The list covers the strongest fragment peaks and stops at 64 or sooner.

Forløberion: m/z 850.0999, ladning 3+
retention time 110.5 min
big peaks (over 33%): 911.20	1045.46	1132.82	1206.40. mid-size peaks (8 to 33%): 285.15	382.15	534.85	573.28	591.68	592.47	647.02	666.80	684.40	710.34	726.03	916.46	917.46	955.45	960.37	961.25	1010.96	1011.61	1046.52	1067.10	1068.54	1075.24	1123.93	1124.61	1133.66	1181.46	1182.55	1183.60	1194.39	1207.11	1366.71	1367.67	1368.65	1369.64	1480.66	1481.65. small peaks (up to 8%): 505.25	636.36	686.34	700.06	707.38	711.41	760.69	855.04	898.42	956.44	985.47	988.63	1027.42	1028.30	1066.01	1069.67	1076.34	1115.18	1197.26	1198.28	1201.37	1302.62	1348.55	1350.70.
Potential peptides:
- HFDQTVINIIGQHEETINGTGPK (near certain)
Chemical formula: C111H174N32O37; Precursor error: +2.4 ppm; Backbone bonds with an ion: 15 of 22; Organism: Bdellovibrio bacteriovorus; Precursor neutral mass: 2547.278 Da
Peak assignments:
1132.82	y21^2
1045.46	y10
1206.40	y22^2
911.20	y17^2
1182.55	y11
1367.67	y13
1075.24	y20^2
916.46	y9
1068.54	b9
591.68	y11^2 or b10^2
1124.61	b20^2
1046.52	y10 13C
1183.60	y11 13C
1368.65	y13 13C
710.34	b6-18
955.45	b8
960.37	y18^2
534.85	b9^2
1366.71	b12
647.02	y12-18^2
1480.66	y14
285.15	b2
917.46	y9 13C
382.15	b3-18
1010.96	y19^2
573.28	y6
1481.65	y14 13C
1069.67	b9 13C
1027.42	y10-18
686.34	y7
956.44	b8 13C
711.41	b6-18 13C
1350.70	y13-17
1197.26	y22-18^2
988.63	b17^2
898.42	y9-18

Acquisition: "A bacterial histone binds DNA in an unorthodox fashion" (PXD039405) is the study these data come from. Sample conditions: organism: Bdellovibrio bacteriovorus; material: cells; extract: sucrose gradient top fraction (soluble cytosolic proteins); method: LTQ Orbitrap Velos, CID, 120 min stepped gradient. Digested with trypsin. The data were collected using CID fragmentation. Fragment masses are of low resolution, good to about 0.5 m/z.